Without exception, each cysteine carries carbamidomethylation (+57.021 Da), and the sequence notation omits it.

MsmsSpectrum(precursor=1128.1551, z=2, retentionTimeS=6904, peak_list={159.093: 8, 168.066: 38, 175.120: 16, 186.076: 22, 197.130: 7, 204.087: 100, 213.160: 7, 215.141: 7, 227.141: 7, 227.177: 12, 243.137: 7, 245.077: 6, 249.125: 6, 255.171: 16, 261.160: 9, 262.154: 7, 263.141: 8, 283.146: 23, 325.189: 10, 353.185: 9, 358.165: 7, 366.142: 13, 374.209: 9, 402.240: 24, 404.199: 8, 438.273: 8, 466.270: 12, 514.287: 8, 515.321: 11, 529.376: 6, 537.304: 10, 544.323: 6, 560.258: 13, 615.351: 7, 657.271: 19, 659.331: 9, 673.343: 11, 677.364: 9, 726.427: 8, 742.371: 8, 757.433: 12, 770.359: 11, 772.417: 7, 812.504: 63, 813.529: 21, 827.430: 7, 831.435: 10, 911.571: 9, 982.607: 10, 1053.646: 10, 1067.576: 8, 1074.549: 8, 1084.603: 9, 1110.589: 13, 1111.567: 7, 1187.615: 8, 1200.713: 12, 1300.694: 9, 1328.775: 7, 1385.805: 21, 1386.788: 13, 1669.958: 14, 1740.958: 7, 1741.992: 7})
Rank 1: [+42.0106]-VLFLAGGGLGQFAAVPLNLISR
Match confidence: 85%
Calculated monoisotopic mass: 2254.2838 Da
Precursor mass error: +5.3 ppm
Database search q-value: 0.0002
Order not shown by the fragments: V1-L2, P16-I20
Peak labels:
y1 175.120
y2 262.154
y7 812.504
y8 911.571
y9 982.607
y10 1053.646
y11 1200.713
y12 1328.775
y13 1385.805
y17 1669.958
b2 255.171
b3 402.240
b4 515.321
b8 757.433
a2 227.177
int PLN 325.189
int PLNL 438.273

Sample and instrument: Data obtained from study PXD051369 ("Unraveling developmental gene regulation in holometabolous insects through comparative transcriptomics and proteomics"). Sample: Bombyx mori. Conditions of this sample: material: whole animal; time: pupa, day 3 post-pupation; stage: pupa. Protein cleavage by trypsin. Peptides were fragmented with HCD and the spectra were recorded on Orbitrap Exploris 480.